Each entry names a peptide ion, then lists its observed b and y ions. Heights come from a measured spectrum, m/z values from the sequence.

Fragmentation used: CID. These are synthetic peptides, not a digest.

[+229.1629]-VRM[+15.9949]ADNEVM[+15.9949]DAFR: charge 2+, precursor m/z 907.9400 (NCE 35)
393.224|666 y_3
711.831|250 b_10^2
754.355|916 y_6
818.439|916 b_5
997.441|999 y_8
1061.525|83 b_7
1422.656|333 b_10

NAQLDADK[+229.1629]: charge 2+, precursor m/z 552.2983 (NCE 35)
186.087|51 b_2
314.146|443 b_3
339.187|25 y_4^2
376.276|455 y_1
395.729|25 y_5^2
427.230|443 b_4
459.758|746 y_6^2
491.303|632 y_2
495.277|215 y_7^2
542.257|228 b_5
562.340|405 y_3
613.294|240 b_6
677.367|999 y_4
728.321|177 b_7
790.451|746 y_5
918.509|63 y_6

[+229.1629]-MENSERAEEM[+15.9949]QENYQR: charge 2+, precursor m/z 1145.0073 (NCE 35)
580.284|10 y_4
820.371|10 b_5
900.384|10 y_14^2
984.420|10 y_7
1113.463|999 y_8
1176.552|10 b_8
1305.594|20 b_9

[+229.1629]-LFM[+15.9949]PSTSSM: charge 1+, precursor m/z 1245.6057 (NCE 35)
490.323|749 b_2
609.255|390 y_6
637.358|999 b_3
734.411|30 b_4
756.290|80 y_7
821.443|190 b_5
903.359|80 y_8
922.491|370 b_6
1009.523|500 b_7
1096.555|509 b_8

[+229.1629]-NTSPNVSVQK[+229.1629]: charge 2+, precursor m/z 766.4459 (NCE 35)
344.213|260 b_1
376.276|350 y_1
445.261|280 b_2
500.803|20 y_7^2
504.334|460 y_2
532.293|659 b_3
544.319|10 y_8^2
594.843|30 y_9^2
603.403|200 y_3
690.435|619 y_4
743.389|370 b_5
789.503|140 y_5
842.457|330 b_6
903.546|70 y_6
929.489|180 b_7
1000.599|999 y_7
1028.557|200 b_8
1087.631|330 y_8
1156.616|220 b_9
1188.679|270 y_9

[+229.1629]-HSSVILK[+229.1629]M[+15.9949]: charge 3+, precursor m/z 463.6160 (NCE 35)
166.053|92 y_1
227.634|61 b_2^2
262.159|138 y_2^2
271.150|108 b_3^2
318.701|123 y_3^2
320.684|492 b_4^2
375.243|292 y_4^2
377.226|999 b_5^2
424.777|61 y_5^2
433.768|400 b_6^2
454.261|184 b_2
511.810|15 y_7^2
523.311|707 y_2
541.293|92 b_3
612.397|430 b_7^2
636.395|461 y_3
640.362|338 b_4
749.479|200 y_4
753.446|123 b_5

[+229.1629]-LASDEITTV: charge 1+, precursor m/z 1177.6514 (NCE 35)
343.254|40 b_1
414.291|60 b_2
501.323|70 b_3
616.350|709 b_4
745.393|939 b_5
835.404|10 y_8
858.477|999 b_6
959.525|589 b_7
1060.572|440 b_8

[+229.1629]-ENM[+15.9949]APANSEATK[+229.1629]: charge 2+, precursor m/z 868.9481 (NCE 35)
359.213|150 b_1
376.276|500 y_1
473.256|300 b_2
477.323|100 y_2
548.361|549 y_3
559.306|150 y_9^2
620.291|350 b_3
677.403|350 y_4
691.328|450 b_4
764.435|300 y_5
788.381|150 b_5
878.478|150 y_6
1046.568|999 y_8
1117.605|400 y_9
1189.536|400 b_9
1260.573|200 b_10
1264.641|150 y_10
1361.620|150 b_11

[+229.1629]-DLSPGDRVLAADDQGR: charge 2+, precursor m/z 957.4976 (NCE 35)
345.197|30 b_1
360.199|220 y_3
458.281|30 b_2
475.226|170 y_4
545.313|50 b_3
550.794|60 y_10^2
590.253|10 y_5
661.290|10 y_6
685.345|50 y_13^2
720.388|40 b_12^2
728.861|30 y_14^2
732.327|20 y_7
777.902|60 b_13^2
785.403|999 y_15^2
814.414|230 b_6
841.931|10 b_14^2
845.411|20 y_8
870.442|50 b_15^2
944.480|30 y_9
970.516|20 b_7
1100.581|110 y_10
1182.668|20 b_9
1253.705|10 b_10
1324.742|20 b_11
1369.682|20 y_13
1439.769|280 b_12
1554.796|340 b_13
1569.798|20 y_15
1739.876|30 b_15

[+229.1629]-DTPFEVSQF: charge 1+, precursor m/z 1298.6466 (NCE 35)
446.245|140 b_2
690.366|180 b_4
819.409|999 b_5
853.409|100 y_7
918.477|769 b_6
954.457|100 y_8
1005.509|320 b_7
1133.568|529 b_8

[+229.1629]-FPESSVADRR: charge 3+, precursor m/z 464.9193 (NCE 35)
166.114|949 y_2^2
175.119|210 y_1
223.627|40 y_3^2
259.146|50 y_4^2
308.680|50 y_5^2
331.220|150 y_2
352.196|50 y_6^2
377.239|210 b_1
395.712|999 y_7^2
446.247|80 y_3
460.233|20 y_8^2
474.291|10 b_2
508.760|250 y_9^2
517.284|80 y_4
603.334|549 b_3
609.819|330 b_9^2
616.353|30 y_5
690.366|70 b_4
777.398|190 b_5
876.466|30 b_6
947.504|20 b_7
1062.531|569 b_8